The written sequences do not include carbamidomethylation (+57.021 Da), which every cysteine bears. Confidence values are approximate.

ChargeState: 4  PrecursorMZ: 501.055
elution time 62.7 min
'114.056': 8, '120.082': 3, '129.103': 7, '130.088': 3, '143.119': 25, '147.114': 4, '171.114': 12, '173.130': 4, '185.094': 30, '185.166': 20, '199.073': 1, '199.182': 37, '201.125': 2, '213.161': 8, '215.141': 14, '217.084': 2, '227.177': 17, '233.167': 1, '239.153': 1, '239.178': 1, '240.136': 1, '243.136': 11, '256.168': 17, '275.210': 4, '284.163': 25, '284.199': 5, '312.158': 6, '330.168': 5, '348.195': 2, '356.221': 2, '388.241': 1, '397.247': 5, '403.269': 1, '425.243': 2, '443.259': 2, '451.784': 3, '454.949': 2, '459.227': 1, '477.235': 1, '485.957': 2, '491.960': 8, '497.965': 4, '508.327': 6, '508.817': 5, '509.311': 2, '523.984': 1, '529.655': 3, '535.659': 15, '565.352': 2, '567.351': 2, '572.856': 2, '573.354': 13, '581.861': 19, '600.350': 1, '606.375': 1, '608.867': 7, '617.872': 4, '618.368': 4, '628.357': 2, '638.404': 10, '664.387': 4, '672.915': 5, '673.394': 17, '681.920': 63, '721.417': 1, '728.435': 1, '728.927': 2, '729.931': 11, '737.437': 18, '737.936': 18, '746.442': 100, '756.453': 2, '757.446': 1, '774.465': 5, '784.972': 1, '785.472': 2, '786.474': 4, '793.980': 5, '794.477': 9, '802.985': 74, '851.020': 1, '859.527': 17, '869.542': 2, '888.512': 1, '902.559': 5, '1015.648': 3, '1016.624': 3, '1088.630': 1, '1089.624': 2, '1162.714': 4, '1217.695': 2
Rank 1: (ac)-AAVILESIFLKRSQQKK
Reliability: high
Lower-ranked matches: none close
Modified residues: acetylation on the N-terminus
Molecular formula: C91H157N25O25
Calculated mass: 2000.1782 Da
Bond coverage: 15 of 16
Observed mass: 2000.191 Da
Order not shown by the fragments: S13-Q14
Fragment annotation: 114.056 = b(1), 120.082 = Imm-F, 129.103 = y(1)-H2O, 130.088 = y(1)-NH3, 143.119 = int(AV-CO), 147.114 = y(1), 171.114 = int(AV), 173.130 = int(SI-CO), 185.094 = b(2), 185.166 = int(VI-CO), 199.073 = int(ES-H2O), 199.182 = int(IL-CO), 201.125 = int(SI), 213.161 = int(VI), 215.141 = int(LE-CO), 217.084 = int(ES), 227.177 = int(IL), 243.136 = int(LE), 256.168 = a(3), 275.210 = y(2), 284.163 = b(3), 284.199 = int(AVI), 312.158 = int(LES-H2O), 330.168 = int(LES), 348.195 = int(SIF), 356.221 = int(ILE), 388.241 = y(9)(3+), 397.247 = b(4), 403.269 = y(3), 451.784 = y(7)(2+), 454.949 = y(11)(3+), 477.235 = int(ESIF), 497.965 = y(12)(3+), 508.327 = y(8)(2+), 535.659 = y(13)(3+), 572.856 = y(9)-H2O(2+), 573.354 = y(14)(3+), 581.861 = y(9)(2+), 600.350 = y(5)-H2O, 606.375 = y(15)(3+), 618.368 = y(5), 638.404 = y(10)(2+), 672.915 = y(11)-H2O(2+), 681.920 = y(11)(2+), 737.437 = y(12)-H2O(2+), 737.936 = y(12)-NH3(2+), 746.442 = y(12)(2+), 756.453 = y(6)-H2O, 774.465 = y(6), 793.980 = y(13)-H2O(2+), 794.477 = y(13)-NH3(2+), 802.985 = y(13)(2+), 851.020 = y(14)-NH3(2+), 859.527 = y(14)(2+), 902.559 = y(7), 1015.648 = y(8), 1162.714 = y(9)

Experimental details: The sample derives from Homo sapiens. Digestion of the proteins employed trypsin. The technique used to fragment the peptides was HCD.